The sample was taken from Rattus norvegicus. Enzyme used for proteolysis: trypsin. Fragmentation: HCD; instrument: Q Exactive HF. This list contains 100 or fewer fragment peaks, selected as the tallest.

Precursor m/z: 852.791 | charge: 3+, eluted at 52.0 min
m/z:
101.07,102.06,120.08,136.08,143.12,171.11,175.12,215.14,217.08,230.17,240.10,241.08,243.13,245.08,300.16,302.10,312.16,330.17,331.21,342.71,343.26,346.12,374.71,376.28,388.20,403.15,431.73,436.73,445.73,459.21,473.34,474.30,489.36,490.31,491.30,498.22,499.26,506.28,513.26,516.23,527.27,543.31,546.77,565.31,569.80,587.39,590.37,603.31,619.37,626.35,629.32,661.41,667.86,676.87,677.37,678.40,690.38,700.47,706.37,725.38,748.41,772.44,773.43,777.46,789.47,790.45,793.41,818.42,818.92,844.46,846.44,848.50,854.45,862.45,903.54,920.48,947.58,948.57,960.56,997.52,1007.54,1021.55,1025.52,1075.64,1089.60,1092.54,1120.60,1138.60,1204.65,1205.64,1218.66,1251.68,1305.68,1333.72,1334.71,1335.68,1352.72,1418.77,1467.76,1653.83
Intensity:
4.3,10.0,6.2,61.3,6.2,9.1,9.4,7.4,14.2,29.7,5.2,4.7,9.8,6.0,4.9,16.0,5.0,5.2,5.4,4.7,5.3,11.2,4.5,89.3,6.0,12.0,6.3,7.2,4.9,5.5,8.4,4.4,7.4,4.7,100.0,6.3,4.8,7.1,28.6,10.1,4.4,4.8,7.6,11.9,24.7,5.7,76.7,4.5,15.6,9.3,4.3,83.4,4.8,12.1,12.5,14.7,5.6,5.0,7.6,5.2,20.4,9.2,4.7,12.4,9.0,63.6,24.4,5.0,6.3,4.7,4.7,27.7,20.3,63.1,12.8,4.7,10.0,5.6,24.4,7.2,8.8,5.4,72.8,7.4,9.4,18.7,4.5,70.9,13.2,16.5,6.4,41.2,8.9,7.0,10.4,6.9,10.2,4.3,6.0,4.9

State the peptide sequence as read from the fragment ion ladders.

With m/z 852.791 and charge 3+, the precursor has a neutral mass of 2555.351 Da.

y ladder from the C-terminus, baseline water + proton = 19.018:
y1 376.28: +357.26 = K(+229.16)
y2 491.30: +115.02 = possibly D
y3 590.37: +99.07 = V
y4 661.41: +71.04 = A
y5 790.45: +129.04 = E
y6 903.54: +113.09 = L/I
y7 960.56: +57.02 = G
y8 1089.60: +129.04 = E
y10 1305.68: +216.08 = possibly D + T, or E + S (order not shown)
y11 1418.77: +113.09 = L/I
Last y ion to whole peptide (MH+): 1137.59 = residues left unassigned

b series, read from the N-terminus, beginning at a proton (1.007):
b2 506.28: +505.27 = possibly E + F, after taking off the terminal +229.16 (order not shown)
b3 619.37: +113.09 = L/I
b4 748.41: +129.04 = E
b5 862.45: +114.04 = N
b6 1025.52: +163.07 = Y
b7 1138.60: +113.08 = L/I
b8 1251.68: +113.08 = L/I
b10 1467.76: +216.08 = possibly D + T, or E + S (order not shown)
b? 1653.83: +186.07 = possibly W, or A + D, or E + G (order not shown)

From these steps alone: [gap 505.27]LENYLL[gap 216.08]EGLEAV[gap 115.02]K(tmt). Leu and Ile weigh the same, so both are written L.

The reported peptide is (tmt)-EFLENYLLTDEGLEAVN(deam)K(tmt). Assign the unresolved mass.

505.27 Da is (tmt)-EF, whose residues add up to 505.274.
216.08 Da is TD, whose residues add up to 216.075.
115.02 Da is N(deam), whose residues add up to 115.027.
The peptide's calculated mass is 2555.341 Da.

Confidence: 99%
Assignments:
102.06,imm(E)
120.08,imm(F)
136.08,imm(Y)
143.12,int GL-CO
171.11,int GL
215.14,int LT
217.08,int TD
230.17,tag ion
243.13,int LE
245.08,int DE
300.16,int EGL
302.10,int DEG
312.16,int LTD-H2O
330.17,int LTD
331.21,y4++
346.12,int TDE
376.28,y1+
403.15,int TDEG
459.21,int LTDE
491.30,y2+
506.28,b2+
590.37,y3+
619.37,b3+
661.41,y4+
748.41,b4+
772.44,y5-H2O+
773.43,y5-NH3+
790.45,y5+
862.45,b5+
903.54,y6+
960.56,y7+
997.52,a6+
1025.52,b6+
1089.60,y8+
1138.60,b7+
1251.68,b8+
1305.68,y10+
1418.77,y11+
1467.76,b10+
1653.83,b12+